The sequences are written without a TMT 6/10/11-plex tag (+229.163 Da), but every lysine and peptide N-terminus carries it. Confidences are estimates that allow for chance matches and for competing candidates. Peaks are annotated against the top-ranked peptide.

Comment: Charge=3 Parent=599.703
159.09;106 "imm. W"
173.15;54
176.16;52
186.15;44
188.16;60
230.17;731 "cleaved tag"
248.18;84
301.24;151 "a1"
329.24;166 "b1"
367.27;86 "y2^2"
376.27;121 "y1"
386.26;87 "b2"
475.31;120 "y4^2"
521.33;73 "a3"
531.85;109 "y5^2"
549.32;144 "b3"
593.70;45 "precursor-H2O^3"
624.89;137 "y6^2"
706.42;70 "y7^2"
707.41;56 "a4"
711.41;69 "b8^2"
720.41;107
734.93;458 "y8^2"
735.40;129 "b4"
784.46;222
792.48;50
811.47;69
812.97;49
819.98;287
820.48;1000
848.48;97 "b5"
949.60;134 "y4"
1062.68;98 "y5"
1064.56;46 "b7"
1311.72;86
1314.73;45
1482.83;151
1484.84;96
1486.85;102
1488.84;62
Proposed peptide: VGYWLSEKK
Estimated confidence: secure
PTMs: only the fixed ones
Elemental formula: C77[13C]12H140N15[15N]3O20
Calculated monoisotopic mass: 1796.0805 Da
Explained intensity: 55%
Cleavages seen: 7 of 8
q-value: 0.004
Protein's organism: Homo sapiens
Measured neutral mass: 1796.087 Da

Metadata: Species of origin: Homo sapiens. Recorded for this sample: strain: SK-MEL-28; material: melanoma cells. Digestion protease: trypsin. The instrument was Orbitrap Exploris 480, and the fragmentation method was HCD.